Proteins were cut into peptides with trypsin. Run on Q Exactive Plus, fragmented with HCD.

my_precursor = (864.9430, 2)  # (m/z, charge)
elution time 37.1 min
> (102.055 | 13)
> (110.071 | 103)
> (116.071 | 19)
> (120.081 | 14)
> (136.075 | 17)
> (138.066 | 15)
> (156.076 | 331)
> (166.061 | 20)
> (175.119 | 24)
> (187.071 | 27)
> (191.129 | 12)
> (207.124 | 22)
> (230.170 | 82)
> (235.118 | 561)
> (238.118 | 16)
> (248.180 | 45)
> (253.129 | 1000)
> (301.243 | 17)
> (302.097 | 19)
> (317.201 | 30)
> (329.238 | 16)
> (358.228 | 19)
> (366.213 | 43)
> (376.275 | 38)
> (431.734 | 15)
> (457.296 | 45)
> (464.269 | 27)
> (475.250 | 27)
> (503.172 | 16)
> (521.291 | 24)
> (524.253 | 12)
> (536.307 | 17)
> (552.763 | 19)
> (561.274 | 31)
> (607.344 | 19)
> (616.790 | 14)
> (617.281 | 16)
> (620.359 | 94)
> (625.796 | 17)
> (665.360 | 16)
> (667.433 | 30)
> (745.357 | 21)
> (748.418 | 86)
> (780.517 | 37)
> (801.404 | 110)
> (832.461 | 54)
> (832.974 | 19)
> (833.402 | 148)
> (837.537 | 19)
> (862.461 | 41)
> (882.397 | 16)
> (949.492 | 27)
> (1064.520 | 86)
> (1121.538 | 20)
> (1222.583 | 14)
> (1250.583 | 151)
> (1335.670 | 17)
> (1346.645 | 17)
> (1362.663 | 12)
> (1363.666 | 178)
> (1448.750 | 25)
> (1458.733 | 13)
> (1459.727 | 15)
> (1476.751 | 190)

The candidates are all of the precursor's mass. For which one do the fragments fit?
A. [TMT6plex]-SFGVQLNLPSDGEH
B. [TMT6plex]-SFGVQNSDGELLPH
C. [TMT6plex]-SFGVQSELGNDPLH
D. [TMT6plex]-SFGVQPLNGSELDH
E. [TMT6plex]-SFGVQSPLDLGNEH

Candidate B: [TMT6plex]-SFGVQNSDGELLPH. Tally of matched b and y ions: 6 for A, 16 for B, 8 for C, 6 for D and 6 for E.

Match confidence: 0.99
Explained peaks: y2 = 253.13 | y2-H2O = 235.12 | y1 = 156.08 | b12 = 1476.75 | b11 = 1363.67 | b10 = 1250.58 | imm H = 110.07 | b4 = 620.36 | b5 = 748.42 | b8 = 1064.52 | intact tag = 230.17 | y3 = 366.21 | b6 = 862.46 | b1 = 317.20 | int GE = 187.07 | b2 = 464.27 | b7 = 949.49 | a12 = 1448.75 | b3 = 521.29 | b9 = 1121.54 | int DGE = 302.10 | b11-NH3 = 1346.65 | a11 = 1335.67 | y6 = 665.36 | y1-H2O = 138.07 | b12-NH3 = 1459.73 | a10 = 1222.58 | imm F = 120.08 | imm E = 102.06 | b12-H2O = 1458.73